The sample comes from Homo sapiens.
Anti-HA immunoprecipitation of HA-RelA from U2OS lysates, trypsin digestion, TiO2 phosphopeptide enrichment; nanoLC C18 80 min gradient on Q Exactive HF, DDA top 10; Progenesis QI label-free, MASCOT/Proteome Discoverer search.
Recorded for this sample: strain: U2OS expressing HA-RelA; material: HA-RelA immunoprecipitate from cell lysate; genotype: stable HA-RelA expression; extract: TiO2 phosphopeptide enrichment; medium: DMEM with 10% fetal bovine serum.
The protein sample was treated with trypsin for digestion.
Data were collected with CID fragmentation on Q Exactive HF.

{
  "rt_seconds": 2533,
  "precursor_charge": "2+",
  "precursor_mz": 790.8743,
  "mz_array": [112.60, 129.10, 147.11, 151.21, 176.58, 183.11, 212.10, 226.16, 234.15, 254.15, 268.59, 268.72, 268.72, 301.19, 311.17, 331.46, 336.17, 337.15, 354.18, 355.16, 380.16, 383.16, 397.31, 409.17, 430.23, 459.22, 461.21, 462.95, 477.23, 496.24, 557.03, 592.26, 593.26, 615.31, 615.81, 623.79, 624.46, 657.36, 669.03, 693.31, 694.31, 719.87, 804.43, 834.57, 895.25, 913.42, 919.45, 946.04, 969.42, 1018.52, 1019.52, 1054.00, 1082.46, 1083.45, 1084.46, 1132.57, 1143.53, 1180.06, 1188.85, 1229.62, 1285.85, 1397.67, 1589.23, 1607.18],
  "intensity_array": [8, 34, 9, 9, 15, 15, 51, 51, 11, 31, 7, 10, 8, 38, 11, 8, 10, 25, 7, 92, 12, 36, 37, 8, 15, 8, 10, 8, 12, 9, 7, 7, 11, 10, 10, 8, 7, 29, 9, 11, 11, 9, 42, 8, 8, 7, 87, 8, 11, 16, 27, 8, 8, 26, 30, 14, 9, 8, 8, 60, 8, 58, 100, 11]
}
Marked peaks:
147.11 → y1+
301.19 → y3+
430.23 → y4+
657.36 → y6+
804.43 → y7+
919.45 → y8+
1018.52 → y9+
1132.57 → y10+
1229.62 → y11+
615.31 → y11++
129.10 → y1-H2O+
226.16 → y2-H2O+
183.11 → b2-H3PO4+
254.15 → b3-H3PO4+
311.17 → internal PNV
615.81 → y11++ M+1
Hits:
1. IS(ph)APNVDFNLEGPK	99%
PTMs: phosphorylation on S2; Matched intensity: 36%; Bond coverage: 9 of 13; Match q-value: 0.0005; Protein's organism: Homo sapiens; Measured neutral mass: 1579.734 Da